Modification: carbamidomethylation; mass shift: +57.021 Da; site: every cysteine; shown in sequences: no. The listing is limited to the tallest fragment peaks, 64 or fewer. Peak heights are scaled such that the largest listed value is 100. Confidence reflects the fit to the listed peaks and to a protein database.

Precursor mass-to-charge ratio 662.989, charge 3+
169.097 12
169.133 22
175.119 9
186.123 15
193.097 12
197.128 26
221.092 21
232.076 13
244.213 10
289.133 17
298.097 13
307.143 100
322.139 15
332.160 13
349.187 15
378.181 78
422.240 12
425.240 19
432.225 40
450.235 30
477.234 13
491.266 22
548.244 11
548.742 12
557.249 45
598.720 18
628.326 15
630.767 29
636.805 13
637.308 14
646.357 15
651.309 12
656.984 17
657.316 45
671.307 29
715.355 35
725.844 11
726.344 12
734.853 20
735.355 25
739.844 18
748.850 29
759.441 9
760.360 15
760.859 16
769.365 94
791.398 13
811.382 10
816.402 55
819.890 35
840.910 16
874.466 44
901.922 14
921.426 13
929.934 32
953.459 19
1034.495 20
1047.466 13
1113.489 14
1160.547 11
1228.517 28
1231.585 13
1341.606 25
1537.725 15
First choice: KGYTPVLDCHTSHIACK - near certain
Molecular formula: C85H135N25O26S2
Monoisotopic mass: 1985.9452 Da
Backbone bonds with an ion: 14 of 16
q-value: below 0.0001
Neutral mass: 1985.945 Da
Residues whose order the peaks leave open: P5-V6, C16-K17
Assigned peaks: 169.097 [b2-NH3], 169.133 [internal PV-CO], 186.123 [b2], 193.097 [internal GY-CO], 197.128 [internal PV], 221.092 [internal GY], 232.076 [internal AC], 289.133 [y2-H2O], 298.097 [internal CH], 307.143 [y2], 322.139 [internal GYT], 332.160 [b3-NH3], 349.187 [b3], 378.181 [y3], 422.240 [a4], 425.240 [internal PVLD], 432.225 [b4-H2O], 450.235 [b4], 477.234 [y8²⁺], 491.266 [y4], 548.244 [y9-H2O²⁺], 548.742 [y9-NH3²⁺], 557.249 [y9²⁺], 628.326 [y5], 636.805 [b11²⁺], 637.308 [b11²⁺ iso1], 646.357 [b6], 656.984 [p-H2O³⁺], 657.316 [p-NH3³⁺], 671.307 [y11²⁺], 715.355 [y6], 739.844 [b13-H2O²⁺], 748.850 [b13²⁺], 759.441 [b7], 760.360 [y13-H2O²⁺], 760.859 [y13-NH3²⁺], 769.365 [y13²⁺], 811.382 [y14-NH3²⁺], 816.402 [y7], 819.890 [y14²⁺], 840.910 [b15²⁺], 874.466 [b8], 921.426 [y16-NH3²⁺], 929.934 [y16²⁺], 953.459 [y8], 1034.495 [b9], 1113.489 [y9], 1228.517 [y10], 1341.606 [y11], 1537.725 [y13]

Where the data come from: The sample was taken from Entamoeba histolytica HM-1:IMSS. The sample: strain: HM-1:IMSS; material: trophozoites; genotype: HA-EhRacM overexpression; treatment: DSP crosslinking; medium: BIS medium; extract: anti-HA co-immunoprecipitation eluate. Digestion of the proteins employed trypsin. The experiment used Orbitrap Fusion Lumos as its mass spectrometer.